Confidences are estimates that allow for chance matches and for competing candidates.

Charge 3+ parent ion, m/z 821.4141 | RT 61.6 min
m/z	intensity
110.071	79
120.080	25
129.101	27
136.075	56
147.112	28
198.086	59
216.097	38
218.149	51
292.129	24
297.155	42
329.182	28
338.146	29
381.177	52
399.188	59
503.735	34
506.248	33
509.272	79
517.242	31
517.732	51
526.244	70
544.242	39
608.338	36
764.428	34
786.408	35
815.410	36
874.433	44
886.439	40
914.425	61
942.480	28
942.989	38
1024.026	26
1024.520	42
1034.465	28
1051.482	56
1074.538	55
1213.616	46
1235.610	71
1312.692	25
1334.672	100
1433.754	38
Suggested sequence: QSVTYIAEHVVGTGSFGVVYQAK with a sodium ion in place of a proton (+21.982 Da) (unlocalised) (highly likely, 90%)
From protein: non-specific serine/threonine protein kinase (Os03g0841800, Q0DLX0); Protein positions: 82-104; Neutral mass: 2461.220 Da
Fragment ions: 110.07 -> Imm-H, 120.08 -> Imm-F, 129.10 -> y1-H2O, 136.08 -> Imm-Y, 147.11 -> y1, 198.09 -> b2-H2O, 216.10 -> b2, 218.15 -> y2, 292.13 -> YQ internal, 297.16 -> b3-H2O, 329.18 -> y3-NH3, 399.19 -> b4-NH3, 509.27 -> y4, 517.24 -> b9-H2O++, 517.73 -> b9-NH3++, 526.24 -> b9++, 608.34 -> y5, 764.43 -> y7, 815.41 -> precursor-H2O+++, 914.43 -> b8, 942.48 -> y18++, 942.99 -> y18++ iso1, 1024.03 -> y19++, 1024.52 -> y19++ iso1, 1034.47 -> b9-NH3, 1051.48 -> b9, 1074.54 -> y20++, 1213.62 -> y12, 1312.69 -> y13

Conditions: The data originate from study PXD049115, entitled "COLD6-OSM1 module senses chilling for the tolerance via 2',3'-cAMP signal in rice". The sample was prepared from Oryza sativa. Recorded for this sample: material: seedling; genotype: COLD6ind-GFP transgenic; treatment: chilling 4 °C; time: 1 h chilling, three-leaf stage; extract: anti-GFP co-immunoprecipitation. Cleavage enzyme: trypsin. The peptide ions were fragmented by HCD; the mass spectrometer was Orbitrap Fusion Lumos.